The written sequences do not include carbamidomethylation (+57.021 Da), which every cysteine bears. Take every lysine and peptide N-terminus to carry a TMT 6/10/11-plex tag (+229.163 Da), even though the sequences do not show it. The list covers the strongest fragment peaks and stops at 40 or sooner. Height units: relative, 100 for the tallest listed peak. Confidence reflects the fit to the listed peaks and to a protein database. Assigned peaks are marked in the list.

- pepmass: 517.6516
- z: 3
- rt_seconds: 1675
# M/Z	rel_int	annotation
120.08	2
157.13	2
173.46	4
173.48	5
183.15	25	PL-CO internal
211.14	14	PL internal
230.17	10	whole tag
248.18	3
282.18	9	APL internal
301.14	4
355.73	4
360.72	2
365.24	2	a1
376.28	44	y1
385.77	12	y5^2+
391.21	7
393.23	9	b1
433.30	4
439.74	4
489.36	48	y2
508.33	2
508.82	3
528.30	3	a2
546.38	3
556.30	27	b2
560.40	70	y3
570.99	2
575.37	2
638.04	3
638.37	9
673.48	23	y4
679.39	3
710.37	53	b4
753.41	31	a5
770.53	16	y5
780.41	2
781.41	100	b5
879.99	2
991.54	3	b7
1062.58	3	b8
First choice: YYPGAPLALK (confidence 0.99)
Mods: only the fixed ones
Chemical formula: C70[13C]8H121N13[15N]2O17
Monoisotopic mass: 1549.9274 Da
Protein: Putative ABC transporter (CrMRP2, Q50JT7)
Protein positions: 1170-1179
Precursor neutral mass: 1549.933 Da
Order not fixed by the main ion series: P3-G4

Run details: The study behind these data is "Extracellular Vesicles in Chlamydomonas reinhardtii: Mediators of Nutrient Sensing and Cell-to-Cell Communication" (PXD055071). Biological source: Chlamydomonas reinhardtii. Experimental condition: material: extracellular vesicles from culture medium. The sample was digested using trypsin. Setup: Orbitrap Fusion, HCD.